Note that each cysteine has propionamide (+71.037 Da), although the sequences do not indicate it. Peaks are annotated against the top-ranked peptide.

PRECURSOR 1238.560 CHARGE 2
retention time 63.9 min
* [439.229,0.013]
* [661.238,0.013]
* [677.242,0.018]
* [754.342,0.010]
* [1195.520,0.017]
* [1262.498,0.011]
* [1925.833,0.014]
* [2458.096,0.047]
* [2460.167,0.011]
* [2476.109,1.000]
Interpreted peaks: 439.229 (y3), 2476.109 (parent)
ID: ITQHFSTEEIEDEYVTDYTR
Est. probability: 0.60
Alternative assignments: another sequence or form [0.40]
Precursor neutral mass: 2475.105 Da

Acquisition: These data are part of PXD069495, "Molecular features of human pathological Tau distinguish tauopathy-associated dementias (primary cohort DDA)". The sample was obtained from Homo sapiens. Enzyme: trypsin. Instrument for these spectra: timsTOF Pro.